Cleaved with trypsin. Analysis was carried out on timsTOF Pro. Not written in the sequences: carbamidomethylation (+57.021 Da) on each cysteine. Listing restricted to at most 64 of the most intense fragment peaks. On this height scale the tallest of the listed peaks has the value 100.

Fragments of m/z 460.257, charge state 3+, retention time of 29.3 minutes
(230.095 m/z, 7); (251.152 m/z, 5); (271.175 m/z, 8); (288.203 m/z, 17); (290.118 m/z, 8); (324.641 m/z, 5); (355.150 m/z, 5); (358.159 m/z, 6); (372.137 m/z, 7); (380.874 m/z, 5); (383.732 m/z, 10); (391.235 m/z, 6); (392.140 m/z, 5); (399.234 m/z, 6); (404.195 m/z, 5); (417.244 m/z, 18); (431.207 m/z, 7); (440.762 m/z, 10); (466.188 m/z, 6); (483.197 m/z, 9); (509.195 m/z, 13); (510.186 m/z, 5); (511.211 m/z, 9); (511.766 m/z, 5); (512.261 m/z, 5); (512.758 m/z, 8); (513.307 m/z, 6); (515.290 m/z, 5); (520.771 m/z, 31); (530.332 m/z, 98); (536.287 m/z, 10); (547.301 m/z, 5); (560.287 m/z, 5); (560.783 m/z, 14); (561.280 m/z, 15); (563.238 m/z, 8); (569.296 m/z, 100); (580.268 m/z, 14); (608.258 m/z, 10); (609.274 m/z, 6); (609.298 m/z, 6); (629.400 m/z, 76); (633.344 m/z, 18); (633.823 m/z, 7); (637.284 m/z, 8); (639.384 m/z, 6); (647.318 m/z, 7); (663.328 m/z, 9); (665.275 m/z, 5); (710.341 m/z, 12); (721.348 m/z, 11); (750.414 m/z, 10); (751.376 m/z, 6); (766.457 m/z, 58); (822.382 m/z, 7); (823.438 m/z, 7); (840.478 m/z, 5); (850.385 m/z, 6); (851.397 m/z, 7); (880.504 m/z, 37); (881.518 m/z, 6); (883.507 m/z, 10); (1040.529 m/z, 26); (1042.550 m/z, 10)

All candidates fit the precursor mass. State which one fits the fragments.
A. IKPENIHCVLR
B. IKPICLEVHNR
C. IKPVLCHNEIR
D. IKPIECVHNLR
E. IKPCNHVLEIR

Option E, IKPCNHVLEIR. b and y ions matched to peaks: 6 for A, 4 for B, 6 for C, 6 for D and 11 for E.

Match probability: 0.99
Fragment ions:
| m/z | ion |
|---|---|
| 569.296 | y9²⁺ |
| 530.332 | y4 |
| 629.400 | y5 |
| 766.457 | y6 |
| 880.504 | y7 |
| 520.771 | y8²⁺ |
| 1040.529 | y8 |
| 417.244 | y3 |
| 633.344 | y10²⁺ |
| 288.203 | y2 |
| 561.280 | y9-NH3²⁺ iso1 |
| 560.783 | y9-NH3²⁺ |
| 509.195 | int(PCNH) |
| 721.348 | int(PCNHVL) |
| 383.732 | y6²⁺ |
| 608.258 | int(PCNHV) |
| 511.211 | int(CNHV) |
| 271.175 | y2-NH3 |
| 372.137 | int(PCN) |
| 399.234 | y3-H2O |
| 513.307 | y4-NH3 |
| 560.287 | y9-H2O²⁺ |
| 511.766 | y8-H2O²⁺ |
| 512.261 | y8-NH3²⁺ |